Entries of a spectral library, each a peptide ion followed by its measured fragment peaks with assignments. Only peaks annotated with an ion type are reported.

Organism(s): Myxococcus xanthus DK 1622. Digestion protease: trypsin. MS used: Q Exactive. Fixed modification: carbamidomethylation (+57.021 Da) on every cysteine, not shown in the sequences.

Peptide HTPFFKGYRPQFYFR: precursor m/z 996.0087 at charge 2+
175.119: 54% (y1+)
211.119: 13% (a2+)
217.133: 4% (internal PF-CO)
239.113: 75% (b2+)
245.129: 8% (internal PF)
276.169: 8% (internal FK)
322.185: 4% (y2+)
392.195: 7% (internal PFF)
485.253: 3% (y3+)
520.290: 4% (internal PFFK)
612.297: 3% (b5-H2O+)
632.311: 4% (y4+)
857.431: 31% (y6+)
868.440: 24% (y13-NH3++)
876.953: 61% (y13++)
908.950: 3% (b14++)
918.969: 10% (y14-NH3++)
927.473: 11% (y14++)
978.490: 37% (b8+)
987.004: 52% (precursor-H2O++)
987.498: 100% (precursor-NH3++)
1134.585: 7% (b9+)
1216.591: 16% (y9-NH3+)
1233.610: 4% (y9+)
1344.694: 8% (y10-NH3+)
1491.749: 3% (y11-NH3+)
1735.878: 32% (y13-NH3+)
1752.897: 11% (y13+)
1788.891: 4% (a14+)
1816.893: 9% (b14+)
Probability: 99%